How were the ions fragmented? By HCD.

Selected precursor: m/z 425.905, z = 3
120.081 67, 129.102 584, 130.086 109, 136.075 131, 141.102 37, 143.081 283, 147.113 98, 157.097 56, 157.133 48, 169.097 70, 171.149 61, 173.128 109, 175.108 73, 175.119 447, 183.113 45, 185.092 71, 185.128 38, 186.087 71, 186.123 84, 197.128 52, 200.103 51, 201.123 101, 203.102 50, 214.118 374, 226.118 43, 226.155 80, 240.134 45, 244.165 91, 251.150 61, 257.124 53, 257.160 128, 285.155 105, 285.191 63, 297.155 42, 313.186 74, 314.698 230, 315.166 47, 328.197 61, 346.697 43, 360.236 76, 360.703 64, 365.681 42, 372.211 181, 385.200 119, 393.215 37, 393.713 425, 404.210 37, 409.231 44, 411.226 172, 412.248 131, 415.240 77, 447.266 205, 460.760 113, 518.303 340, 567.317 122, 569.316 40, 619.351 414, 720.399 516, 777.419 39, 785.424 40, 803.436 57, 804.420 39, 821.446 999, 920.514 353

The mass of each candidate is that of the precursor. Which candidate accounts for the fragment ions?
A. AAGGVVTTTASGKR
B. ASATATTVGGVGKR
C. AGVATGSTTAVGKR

A fits best.

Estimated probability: 99%
Peaks accounted for:
m/z 129.102: int. GV-CO
m/z 143.081: b(2)
m/z 157.097: int. GV
m/z 173.128: int. VT-CO
m/z 175.108: int. TT-CO
m/z 175.119: y(1)
m/z 183.113: int. VT-H2O
m/z 185.092: int. TT-H2O
m/z 186.087: int. AGG
m/z 186.123: int. GK
m/z 200.103: b(3)
m/z 201.123: int. VT
m/z 203.102: int. TT
m/z 214.118: int. GGV
m/z 257.124: b(4)
m/z 285.155: int. AGGV
m/z 313.186: int. GGVV
m/z 360.236: y(3)
m/z 360.703: y(7)^2
m/z 411.226: y(8)^2
m/z 447.266: y(4)
m/z 460.760: y(9)^2
m/z 518.303: y(5)
m/z 567.317: y(12)^2
m/z 619.351: y(6)
m/z 720.399: y(7)
m/z 803.436: y(8)-H2O
m/z 804.420: y(8)-NH3
m/z 821.446: y(8)
m/z 920.514: y(9)